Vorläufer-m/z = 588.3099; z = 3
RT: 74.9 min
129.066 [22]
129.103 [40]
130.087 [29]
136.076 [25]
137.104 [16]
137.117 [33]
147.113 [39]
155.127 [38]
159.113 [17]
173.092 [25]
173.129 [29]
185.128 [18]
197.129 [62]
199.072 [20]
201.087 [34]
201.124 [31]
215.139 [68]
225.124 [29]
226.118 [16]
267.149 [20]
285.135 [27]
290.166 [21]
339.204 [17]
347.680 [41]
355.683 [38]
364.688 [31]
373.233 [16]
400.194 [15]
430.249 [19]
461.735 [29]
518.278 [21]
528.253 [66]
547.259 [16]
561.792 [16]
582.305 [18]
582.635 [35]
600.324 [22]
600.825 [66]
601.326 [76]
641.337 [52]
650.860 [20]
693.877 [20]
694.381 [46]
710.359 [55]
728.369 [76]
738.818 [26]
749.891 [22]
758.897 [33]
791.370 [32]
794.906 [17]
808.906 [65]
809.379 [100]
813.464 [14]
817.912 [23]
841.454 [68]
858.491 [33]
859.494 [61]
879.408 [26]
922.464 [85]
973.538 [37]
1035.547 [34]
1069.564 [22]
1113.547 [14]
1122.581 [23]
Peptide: RNEQLSLLDDRFEK 0.99
Elemental formula: C75H123N23O26
Monoisotopic mass: 1761.9010 Da
Error: +3.9 ppm
Share of listed intensity explained: 52%
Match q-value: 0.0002
Species: Drosophila melanogaster
Neutral mass: 1761.908 Da
Stretches of unproven order: R1-E3, R11-E13
Fragment assignments: 129.103: y1-H2O, 130.087: y1-NH3, 147.113: y1, 173.129: internal-LS-CO, 201.124: internal-LS, 290.166: y4++, 347.680: y5++, 355.683: b6-H2O++, 364.688: b6++, 400.194: b3, 461.735: y7++, 518.278: y8++, 528.253: b4, 561.792: y9++, 582.305: prec-H2O+++, 582.635: prec-NH3+++, 641.337: b5, 710.359: b6-H2O, 728.369: b6, 791.370: y6-H2O, 794.906: y13-H2O++, 808.906: b13++, 809.379: y6, 813.464: a7, 841.454: b7, 922.464: y7, 1035.547: y8, 1069.564: b9, 1122.581: y9

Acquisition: The sample was sourced from Drosophila melanogaster. The study asks how the E3 ubiquitin ligase Hakai contributes to the m6A mRNA methyltransferase complex in Drosophila S2R+ cells. Proteome analyses compared Hakai-depleted cells with lacZ dsRNA control cells using SILAC forward and reverse label swaps, and label-free proteomes were acquired for control knockdowns. Recorded for this sample: strain: S2R+; material: cells; silac mix: Hakai knockdown (heavy) vs lacZ control knockdown (light), forward. Digestion was done with trypsin. These are HCD spectra acquired on Q Exactive Plus.